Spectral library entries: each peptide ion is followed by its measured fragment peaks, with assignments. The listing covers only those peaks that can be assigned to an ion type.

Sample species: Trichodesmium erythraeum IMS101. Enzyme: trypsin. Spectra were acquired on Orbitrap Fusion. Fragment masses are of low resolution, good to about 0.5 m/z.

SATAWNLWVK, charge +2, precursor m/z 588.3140
(131.00 53) = a2
(147.06 46) = y1
(229.05 26) = y2-17
(242.02 79) = b3-18
(246.07 25) = y2
(260.06 50) = b3
(313.09 45) = b4-18
(414.17 73) = y3-18
(432.16 80) = y3
(433.06 28) = y3 isotope
(499.08 23) = b5-18
(545.27 52) = y4
(659.23 52) = y5
(828.35 28) = y6-17
(845.41 100) = y6
(846.41 43) = y6 isotope
(916.33 34) = y7
Probability: 0.99

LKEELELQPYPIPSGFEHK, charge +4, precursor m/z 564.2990
(129.10 9) = y1-18
(136.03 13) = immonium Y
(147.01 5) = y1
(225.04 5) = b2-17
(242.08 9) = b2
(284.10 10) = y2
(371.15 5) = b3
(401.12 17) = y7^2+
(483.17 5) = b4-17
(500.18 5) = b4
(506.30 5) = y9^2+
(595.31 5) = b5-18
(613.25 9) = b5
(617.27 8) = y5
(704.22 7) = y6
(724.30 12) = b6-18
(742.31 26) = b6
(743.34 9) = b6 isotope
(783.26 11) = y7-18
(784.22 6) = y7-18 isotope
(801.33 100) = y7
(802.32 39) = y7 isotope
(855.36 13) = b7
(914.40 5) = y8
(983.44 6) = b8
(1011.39 40) = y9
(1012.42 28) = y9 isotope
Probability: 0.99

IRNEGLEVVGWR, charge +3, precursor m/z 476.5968
(157.07 5) = y1-18
(158.05 6) = y1-17
(159.02 13) = immonium W
(175.05 32) = y1
(253.11 10) = b2-17
(270.08 5) = b2
(285.59 8) = b5^2+
(344.09 9) = y2-17
(361.11 6) = y2
(384.12 7) = b3
(401.12 10) = y3-17
(418.18 100) = y3
(419.13 21) = y3 isotope
(485.17 7) = a4
(500.19 9) = y4-17
(513.18 15) = b4
(514.18 5) = b4 isotope
(517.18 76) = y4
(518.22 26) = y4 isotope
(542.25 7) = a5
(553.16 4) = b5-17
(570.18 68) = b5
(571.21 15) = b5 isotope
(616.25 45) = y5
(617.24 22) = y5 isotope
(665.31 4) = b6-18
(683.31 38) = b6
(684.27 15) = b6 isotope
(745.29 23) = y6
(746.34 9) = y6 isotope
(812.35 94) = b7
(813.26 53) = b7 isotope
(911.42 13) = b8
(912.36 9) = b8 isotope
Probability: 0.99